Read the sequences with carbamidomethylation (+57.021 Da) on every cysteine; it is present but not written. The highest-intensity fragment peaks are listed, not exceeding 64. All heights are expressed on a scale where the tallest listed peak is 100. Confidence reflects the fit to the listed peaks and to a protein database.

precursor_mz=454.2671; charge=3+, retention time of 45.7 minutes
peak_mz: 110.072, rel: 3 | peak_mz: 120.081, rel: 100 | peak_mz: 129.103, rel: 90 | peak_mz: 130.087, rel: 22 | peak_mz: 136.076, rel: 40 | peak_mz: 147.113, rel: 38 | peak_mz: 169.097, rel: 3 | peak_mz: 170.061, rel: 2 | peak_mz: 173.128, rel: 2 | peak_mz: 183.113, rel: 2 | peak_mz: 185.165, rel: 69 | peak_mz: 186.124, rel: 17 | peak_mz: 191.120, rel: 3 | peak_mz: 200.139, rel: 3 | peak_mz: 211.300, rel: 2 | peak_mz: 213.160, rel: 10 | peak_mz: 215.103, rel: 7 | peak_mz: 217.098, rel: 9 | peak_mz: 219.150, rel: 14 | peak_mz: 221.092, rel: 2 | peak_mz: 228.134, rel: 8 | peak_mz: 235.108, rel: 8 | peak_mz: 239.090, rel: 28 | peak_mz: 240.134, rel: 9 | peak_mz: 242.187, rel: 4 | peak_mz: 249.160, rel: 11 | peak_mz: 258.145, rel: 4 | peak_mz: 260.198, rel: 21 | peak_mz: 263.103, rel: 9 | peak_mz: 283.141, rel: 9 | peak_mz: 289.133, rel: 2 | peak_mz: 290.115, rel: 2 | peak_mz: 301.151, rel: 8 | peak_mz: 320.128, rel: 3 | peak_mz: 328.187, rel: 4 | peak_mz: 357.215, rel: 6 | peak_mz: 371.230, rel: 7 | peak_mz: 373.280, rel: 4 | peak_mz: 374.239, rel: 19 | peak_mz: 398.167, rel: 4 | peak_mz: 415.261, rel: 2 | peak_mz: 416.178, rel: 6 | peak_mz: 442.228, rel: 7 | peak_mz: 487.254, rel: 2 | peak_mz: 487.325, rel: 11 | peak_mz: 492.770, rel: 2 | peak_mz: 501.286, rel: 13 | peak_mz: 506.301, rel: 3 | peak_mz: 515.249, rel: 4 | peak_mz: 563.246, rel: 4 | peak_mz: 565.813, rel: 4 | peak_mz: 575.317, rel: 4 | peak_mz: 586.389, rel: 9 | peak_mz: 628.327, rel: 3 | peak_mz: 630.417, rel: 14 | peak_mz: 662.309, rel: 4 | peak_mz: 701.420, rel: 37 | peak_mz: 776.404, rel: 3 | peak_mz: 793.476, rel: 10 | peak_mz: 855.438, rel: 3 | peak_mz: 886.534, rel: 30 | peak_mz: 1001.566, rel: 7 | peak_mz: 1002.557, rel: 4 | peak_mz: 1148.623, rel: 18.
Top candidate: IVFDGKDVINLK [0.99]
Elemental formula: C63H105N15O18
Calculated mass: 1359.7762 Da
Bond coverage: 10 of 11
Protein: Peptide ABC transporter ATPase (TPE_2089, S6A1C2)
Location: 74-85
Order not shown by the fragments: I1-V2
Assigned peaks:
m/z 120.081: F immonium
m/z 129.103: y1-H2O
m/z 130.087: y1-NH3
m/z 147.113: y1
m/z 185.165: a2
m/z 186.124: int(GK)
m/z 200.139: int(IN-CO)
m/z 213.160: b2
m/z 215.103: int(DV)
m/z 228.134: int(IN)
m/z 235.108: int(FD-CO)
m/z 242.187: y2-H2O
m/z 260.198: y2
m/z 263.103: int(FD)
m/z 301.151: int(DGK)
m/z 328.187: int(DVI)
m/z 357.215: y3-NH3
m/z 374.239: y3
m/z 415.261: y7++
m/z 416.178: int(DGKD)
m/z 442.228: int(DVIN)
m/z 487.325: y4
m/z 492.770: y9-NH3++
m/z 501.286: y9++
m/z 565.813: y10-H2O++
m/z 586.389: y5
m/z 701.420: y6
m/z 886.534: y8
m/z 1001.566: y9
m/z 1148.623: y10

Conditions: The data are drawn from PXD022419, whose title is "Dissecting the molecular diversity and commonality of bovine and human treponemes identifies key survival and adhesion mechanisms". Recorded for this sample: organism: Treponema pedis; material: cell pellet. For digestion, trypsin was used. Analysis was carried out on Q Exactive.